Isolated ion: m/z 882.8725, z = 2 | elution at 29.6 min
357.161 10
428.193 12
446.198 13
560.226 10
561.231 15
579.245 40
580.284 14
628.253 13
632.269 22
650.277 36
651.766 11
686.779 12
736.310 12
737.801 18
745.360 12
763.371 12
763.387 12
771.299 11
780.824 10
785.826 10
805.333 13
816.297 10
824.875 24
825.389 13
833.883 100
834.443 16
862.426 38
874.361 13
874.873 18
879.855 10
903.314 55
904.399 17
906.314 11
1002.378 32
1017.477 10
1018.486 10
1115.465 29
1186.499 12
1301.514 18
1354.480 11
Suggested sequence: FGSTADALVS[Phospho]DDETTR
Probability: 75%
Alternatives: FGSTADALVSDDET[Phospho]TR (confidence 15%); FGSTADALVSDDETT[Phospho]R (confidence 10%)
Too few site-determining ions to place the modification firmly.
Protein match: Transport and Golgi organization protein 1 homolog (MIA3, Q5JRA6) | Position in protein: 279-294 | Organism: Homo sapiens | Precursor neutral mass: 1763.730 Da
Annotation, assuming the first: 446.198 is b5-H2O+ | 561.231 is b6-H2O+ | 579.245 is b6+ | 632.269 is b7-H2O+ | 650.277 is b7+ | 686.779 is y12++ | 736.310 is y6+ | 745.360 is b8-H2O+ | 763.371 is b8+ | 780.824 is y14++ | 805.333 is y7-H3PO4+ | 833.883 is p-H3PO4++ | 862.426 is b9+ | 874.361 is p-NH3++ | 903.314 is y7+ | 904.399 is y8-H3PO4+ | 1002.378 is y8+ | 1017.477 is y9-H3PO4+ | 1018.486 is y9-H3PO4+ M+1 | 1115.465 is y9+ | 1186.499 is y10+ | 1301.514 is y11+

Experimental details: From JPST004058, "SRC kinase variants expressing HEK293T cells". This sample is of Homo sapiens origin. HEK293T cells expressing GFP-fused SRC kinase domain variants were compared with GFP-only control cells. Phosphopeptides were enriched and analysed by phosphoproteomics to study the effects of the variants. The sample: strain: HEK293T; material: cell lysate; extract: TiO2 phosphopeptide enrichment; genotype: GFP only (control). The protease used was trypsin.